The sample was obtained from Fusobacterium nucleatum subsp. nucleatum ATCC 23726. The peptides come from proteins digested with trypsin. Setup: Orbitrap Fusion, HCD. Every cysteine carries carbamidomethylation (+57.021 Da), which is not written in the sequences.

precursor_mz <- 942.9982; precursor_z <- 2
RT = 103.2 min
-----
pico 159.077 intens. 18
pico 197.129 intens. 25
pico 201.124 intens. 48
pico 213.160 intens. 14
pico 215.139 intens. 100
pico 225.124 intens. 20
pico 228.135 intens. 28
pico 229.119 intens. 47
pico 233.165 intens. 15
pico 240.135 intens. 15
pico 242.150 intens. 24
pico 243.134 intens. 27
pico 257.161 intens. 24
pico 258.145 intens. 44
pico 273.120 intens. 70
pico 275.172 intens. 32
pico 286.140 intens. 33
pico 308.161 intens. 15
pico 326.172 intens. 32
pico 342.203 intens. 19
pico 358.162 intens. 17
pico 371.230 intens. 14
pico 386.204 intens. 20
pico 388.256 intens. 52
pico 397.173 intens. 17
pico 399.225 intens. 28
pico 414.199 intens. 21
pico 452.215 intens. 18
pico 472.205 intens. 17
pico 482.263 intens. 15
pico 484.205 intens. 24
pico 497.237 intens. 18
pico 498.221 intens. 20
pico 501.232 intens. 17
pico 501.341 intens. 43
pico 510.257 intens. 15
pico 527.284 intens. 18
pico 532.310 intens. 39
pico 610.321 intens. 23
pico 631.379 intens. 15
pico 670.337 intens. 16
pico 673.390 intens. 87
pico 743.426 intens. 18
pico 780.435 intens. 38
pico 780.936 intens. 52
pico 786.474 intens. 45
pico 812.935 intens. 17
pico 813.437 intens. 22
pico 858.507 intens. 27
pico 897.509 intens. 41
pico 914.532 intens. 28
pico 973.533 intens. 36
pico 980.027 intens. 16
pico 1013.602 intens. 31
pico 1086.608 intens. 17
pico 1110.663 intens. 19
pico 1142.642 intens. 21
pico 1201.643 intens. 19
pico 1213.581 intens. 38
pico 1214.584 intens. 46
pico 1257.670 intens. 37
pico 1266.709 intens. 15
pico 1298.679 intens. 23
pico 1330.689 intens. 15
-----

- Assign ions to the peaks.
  [(275.172, "y2 +QK"), (388.256, "y3 +L"), (501.341, "y4 +I"), (673.390, "y6 +GD"), (786.474, "y7 +I"), (914.532, "y8 +Q"), (1013.602, "y9 +V"), (1142.642, "y10 +E"), (1257.670, "y11 +D"), (243.134, "b2 +EI"), (257.161, "y2-18"), (258.145, "y2-17"), (371.230, "y3-17"), (897.509, "y8-17"), (812.935, "y15-18(2+)"), (225.124, "b2-18"), (326.172, "b3-18"), (497.237, "b5-18"), (498.221, "b5-17"), (610.321, "b6-18"), (215.139, "a2"), (159.077, "internal TG"), (201.124, "internal LD-28"), (228.135, "internal NL"), (229.119, "internal LD"), (242.150, "internal QI"), (273.120, "internal TGN"), (286.140, "internal IGD"), (342.203, "internal DIL"), (358.162, "internal LDE"), (386.204, "internal ITGN"), (399.225, "internal IGDI"), (414.199, "internal QIGD"), (472.205, "internal NLDE"), (813.437, "y15-18(2+) iso1")]

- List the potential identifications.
  EITGNLDEVQIGDILQK - 99%